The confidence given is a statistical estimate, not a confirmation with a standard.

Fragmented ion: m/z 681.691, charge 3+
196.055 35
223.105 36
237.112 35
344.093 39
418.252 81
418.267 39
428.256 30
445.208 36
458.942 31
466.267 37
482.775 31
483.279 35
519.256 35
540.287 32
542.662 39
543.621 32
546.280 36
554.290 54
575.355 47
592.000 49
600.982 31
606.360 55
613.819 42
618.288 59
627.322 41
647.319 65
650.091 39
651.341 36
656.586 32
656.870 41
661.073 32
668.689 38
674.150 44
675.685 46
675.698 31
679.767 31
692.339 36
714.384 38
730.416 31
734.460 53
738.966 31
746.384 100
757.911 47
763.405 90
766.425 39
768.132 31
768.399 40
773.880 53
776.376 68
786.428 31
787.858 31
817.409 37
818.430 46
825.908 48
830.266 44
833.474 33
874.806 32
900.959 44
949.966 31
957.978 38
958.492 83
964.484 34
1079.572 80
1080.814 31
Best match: KNFEQVAFDETKNVFVK 0.99
Modifications: none
Chemical formula: C94H143N23O28
Protein match: Protein disulfide-isomerase A2 (Pdia2, D3Z6P0)
Location: 399-415
Taxon: Mus musculus
Observed mass: 2042.051 Da
Ions assigned:
ion	m/z
y7^2	418.25
y8^2	482.78
y8^2 iso1	483.28
b4	519.26
y9^2	540.29
y5	606.36
y10^2	613.82
b5	647.32
parent-H2O^3	675.69
y6	734.46
b6	746.38
b13^2	776.38
b7	817.41
y14-H2O^2	818.43
b14^2	825.91
y15^2	900.96
y16^2	957.98
b8	964.48
y9	1079.57

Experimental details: Sample source (organism): Mus musculus. Recorded for this sample: material: pancreas; extract: endogenous peptide extract. Sample preparation did not include digestion with a protease. Instrument | timsTOF HT.